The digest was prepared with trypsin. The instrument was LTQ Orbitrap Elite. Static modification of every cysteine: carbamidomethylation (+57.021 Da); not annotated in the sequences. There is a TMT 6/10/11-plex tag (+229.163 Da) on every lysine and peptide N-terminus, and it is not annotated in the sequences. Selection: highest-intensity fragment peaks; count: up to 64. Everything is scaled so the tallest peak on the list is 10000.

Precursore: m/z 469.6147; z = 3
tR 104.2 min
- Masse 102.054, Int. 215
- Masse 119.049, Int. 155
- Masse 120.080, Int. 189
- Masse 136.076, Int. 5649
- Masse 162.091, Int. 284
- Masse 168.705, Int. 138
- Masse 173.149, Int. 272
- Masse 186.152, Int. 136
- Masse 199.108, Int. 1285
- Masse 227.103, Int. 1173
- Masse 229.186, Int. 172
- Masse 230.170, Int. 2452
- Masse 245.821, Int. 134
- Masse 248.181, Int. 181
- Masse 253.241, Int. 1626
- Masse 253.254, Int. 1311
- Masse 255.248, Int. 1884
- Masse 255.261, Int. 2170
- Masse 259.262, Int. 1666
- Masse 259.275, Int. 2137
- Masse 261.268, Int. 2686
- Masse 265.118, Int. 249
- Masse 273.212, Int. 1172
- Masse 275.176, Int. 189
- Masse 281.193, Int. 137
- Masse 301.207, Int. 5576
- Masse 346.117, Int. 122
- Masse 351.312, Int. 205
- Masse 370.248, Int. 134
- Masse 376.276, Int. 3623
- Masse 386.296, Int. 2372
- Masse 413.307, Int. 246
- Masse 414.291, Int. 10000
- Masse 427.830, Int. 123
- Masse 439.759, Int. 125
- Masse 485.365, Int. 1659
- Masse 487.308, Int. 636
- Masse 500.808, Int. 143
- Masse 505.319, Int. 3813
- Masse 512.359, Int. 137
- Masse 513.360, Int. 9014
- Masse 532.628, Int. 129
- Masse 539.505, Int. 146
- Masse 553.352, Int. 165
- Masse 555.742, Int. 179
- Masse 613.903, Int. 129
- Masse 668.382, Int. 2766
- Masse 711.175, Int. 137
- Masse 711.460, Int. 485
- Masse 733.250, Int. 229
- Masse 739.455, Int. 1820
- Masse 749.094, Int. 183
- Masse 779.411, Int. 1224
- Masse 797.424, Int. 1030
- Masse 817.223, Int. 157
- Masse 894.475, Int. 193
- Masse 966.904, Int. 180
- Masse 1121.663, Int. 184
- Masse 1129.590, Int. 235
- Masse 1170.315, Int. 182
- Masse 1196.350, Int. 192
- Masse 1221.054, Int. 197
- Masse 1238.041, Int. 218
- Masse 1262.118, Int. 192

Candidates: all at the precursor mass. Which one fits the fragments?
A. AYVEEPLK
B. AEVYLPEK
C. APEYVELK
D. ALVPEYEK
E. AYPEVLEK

The answer is D. Ion matches (b and y): 2 for A, 4 for B, 2 for C, 9 for D and 3 for E.

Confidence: high
Peak annotations:
  376.276 y1
  505.319 y2
  668.382 y3
  797.424 y4
  894.475 y5
  301.207 b1
  414.291 b2
  513.360 b3
  739.455 b5
  487.308 y2-18
  779.411 y4-18
  273.212 a1
  386.296 a2
  485.365 a3
  711.460 a5
  199.108 int. PE-28
  227.103 int. PE
  102.054 Imm-E
  136.076 Imm-Y
  230.170 whole tag